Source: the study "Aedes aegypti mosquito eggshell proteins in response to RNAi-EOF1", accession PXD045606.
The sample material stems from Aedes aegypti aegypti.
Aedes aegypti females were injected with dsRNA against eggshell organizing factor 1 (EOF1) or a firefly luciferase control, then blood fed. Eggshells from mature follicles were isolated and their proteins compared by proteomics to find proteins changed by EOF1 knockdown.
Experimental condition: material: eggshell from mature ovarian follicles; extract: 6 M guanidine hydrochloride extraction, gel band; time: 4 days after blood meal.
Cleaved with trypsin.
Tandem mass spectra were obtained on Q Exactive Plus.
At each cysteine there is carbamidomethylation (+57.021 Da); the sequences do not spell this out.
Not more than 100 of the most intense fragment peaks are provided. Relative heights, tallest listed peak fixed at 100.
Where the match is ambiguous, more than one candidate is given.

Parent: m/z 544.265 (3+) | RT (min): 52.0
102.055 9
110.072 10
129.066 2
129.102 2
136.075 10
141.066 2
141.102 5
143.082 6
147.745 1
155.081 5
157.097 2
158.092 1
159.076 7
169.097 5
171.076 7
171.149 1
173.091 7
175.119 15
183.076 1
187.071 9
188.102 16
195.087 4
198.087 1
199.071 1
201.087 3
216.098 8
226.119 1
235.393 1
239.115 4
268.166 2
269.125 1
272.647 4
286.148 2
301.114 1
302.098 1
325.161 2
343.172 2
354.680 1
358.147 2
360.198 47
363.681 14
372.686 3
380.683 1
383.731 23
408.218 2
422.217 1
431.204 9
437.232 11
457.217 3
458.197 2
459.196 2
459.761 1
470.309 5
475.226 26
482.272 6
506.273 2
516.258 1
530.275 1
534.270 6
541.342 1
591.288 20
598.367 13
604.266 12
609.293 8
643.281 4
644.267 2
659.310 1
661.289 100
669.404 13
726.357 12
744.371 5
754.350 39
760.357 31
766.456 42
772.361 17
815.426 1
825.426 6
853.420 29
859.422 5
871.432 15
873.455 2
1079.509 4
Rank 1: EAITHGYVVGEDGQR
Certainty: near certain
Other contenders: -
PTMs: none
Chemical formula: C69H107N21O25
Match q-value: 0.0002
Peak assignments:
661.289  y6
360.198  y3
754.350  b7-H2O
760.357  y7
853.420  b8-H2O
475.226  y4
591.288  b6-H2O
772.361  b7
175.119  y1
871.432  b8
604.266  y5
110.072  immonium H
136.075  immonium Y
187.071  int(GE)
102.055  a1
609.293  b6
159.076  int(GE-CO)
173.091  a2
534.270  b5-H2O
859.422  y8
744.371  a7
195.087  int(HG)
1079.509  y10
643.281  y6-H2O
239.115  int(TH)
201.087  b2
457.217  y4-H2O
644.267  y6-NH3
459.196  int(THGY)
343.172  y3-NH3
129.102  int(VG-CO)
286.148  y2-NH3
157.097  int(VG)
458.197  y4-NH3
302.098  int(GED)
659.310  y12++
183.076  b2-H2O
158.092  y1-NH3
301.114  int(DGQ)
380.683  y7++